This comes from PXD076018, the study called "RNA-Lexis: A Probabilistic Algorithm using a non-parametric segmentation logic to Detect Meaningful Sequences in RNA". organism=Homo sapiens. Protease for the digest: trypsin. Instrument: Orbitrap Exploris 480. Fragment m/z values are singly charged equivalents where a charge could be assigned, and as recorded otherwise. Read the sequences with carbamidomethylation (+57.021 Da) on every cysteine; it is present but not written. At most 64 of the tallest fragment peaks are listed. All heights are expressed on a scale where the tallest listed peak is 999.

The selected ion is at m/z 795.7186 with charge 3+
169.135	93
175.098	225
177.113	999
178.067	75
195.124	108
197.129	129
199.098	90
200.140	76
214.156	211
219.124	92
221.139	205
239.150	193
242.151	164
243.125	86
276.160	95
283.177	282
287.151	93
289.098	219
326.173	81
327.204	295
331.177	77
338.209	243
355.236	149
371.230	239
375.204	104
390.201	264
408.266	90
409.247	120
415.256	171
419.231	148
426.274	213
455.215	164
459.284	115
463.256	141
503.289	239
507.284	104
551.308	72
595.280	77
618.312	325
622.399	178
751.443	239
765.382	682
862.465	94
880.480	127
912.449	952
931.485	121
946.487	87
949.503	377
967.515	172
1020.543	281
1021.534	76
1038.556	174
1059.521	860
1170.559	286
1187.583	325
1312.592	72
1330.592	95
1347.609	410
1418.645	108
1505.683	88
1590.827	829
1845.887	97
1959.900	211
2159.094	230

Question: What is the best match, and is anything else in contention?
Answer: QILAPVEESACQFFFDLNEK
Confidence: secure, 99%

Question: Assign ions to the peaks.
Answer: 912.449: y(7), 1059.521: y(8), 765.382: y(6), 1347.609: y(10), 949.503: b(9)-18, 1187.583: y(9), 618.312: y(5), 1170.559: y(9)-17, 1020.543: b(10)-18, 390.201: y(3), 338.209: b(3)-17, 503.289: y(4), 751.443: b(7), 289.098: int. CQ, 426.274: b(4), 1959.900: y(16), 214.156: a(2), 622.399: b(6), 1038.556: b(10), 967.515: b(9), 242.151: b(2), 455.215: int. PVEE, 355.236: b(3), 197.129: int. PV, 880.480: b(8), 409.247: b(4)-17, 1418.645: y(11), 276.160: y(2), 1330.592: y(10)-17, 862.465: b(8)-18, 169.135: int. PV-28, 408.266: b(4)-18, 1505.683: y(12), 326.173: int. PVE, 1021.534: b(10)-17